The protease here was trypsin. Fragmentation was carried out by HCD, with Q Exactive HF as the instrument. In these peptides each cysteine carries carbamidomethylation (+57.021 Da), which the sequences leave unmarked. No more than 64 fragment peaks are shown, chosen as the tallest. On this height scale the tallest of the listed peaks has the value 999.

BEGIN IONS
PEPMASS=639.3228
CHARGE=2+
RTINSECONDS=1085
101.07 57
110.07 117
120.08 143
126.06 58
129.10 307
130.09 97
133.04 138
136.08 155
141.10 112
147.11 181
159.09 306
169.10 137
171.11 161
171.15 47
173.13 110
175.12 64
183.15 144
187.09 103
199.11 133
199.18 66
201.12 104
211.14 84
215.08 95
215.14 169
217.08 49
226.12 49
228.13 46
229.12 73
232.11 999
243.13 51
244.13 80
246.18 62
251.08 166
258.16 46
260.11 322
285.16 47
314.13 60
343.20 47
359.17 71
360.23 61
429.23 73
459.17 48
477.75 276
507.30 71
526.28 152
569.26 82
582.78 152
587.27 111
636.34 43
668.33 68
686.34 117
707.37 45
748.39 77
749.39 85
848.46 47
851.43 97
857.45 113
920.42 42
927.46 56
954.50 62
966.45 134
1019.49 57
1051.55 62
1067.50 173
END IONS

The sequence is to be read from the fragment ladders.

A precursor at m/z 639.3228 with charge 2+ means a neutral mass of 1276.631 Da.

From a start of water plus a proton (19.018), the y ions read from the C-terminal end:
y1 147.11: +128.09 = K
y2 246.18: +99.07 = V
y3 360.23: +114.05 = N
y4 507.30: +147.07 = F
y5 636.34: +129.04 = E
y6 707.37: +71.03 = A
y8 851.43: +144.06 = possibly G + S
y9 966.45: +115.02 = D
y10 1067.50: +101.05 = T
Step from the final y ion to the whole peptide (MH+): 210.14 = possibly L/I + P

Together the steps give [gap 210.14]TD[gap 144.06]AEFNVK, with each open stretch written as its mass.

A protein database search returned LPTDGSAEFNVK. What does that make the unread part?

- LP: calculated 210.137, observed 210.14
- GS: calculated 144.053, observed 144.06
The peptide's calculated mass is 1276.630 Da.

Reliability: very strong, 99%
Assigned peaks:
120.08: imm. F
129.10: y1-H2O
130.09: y1-NH3
147.11: y1
183.15: a2
211.14: b2
246.18: y2
314.13: int PTD
343.20: y3-NH3
360.23: y3
507.30: y4
582.78: y11++
636.34: y5
707.37: y6
851.43: y8
966.45: y9
1067.50: y10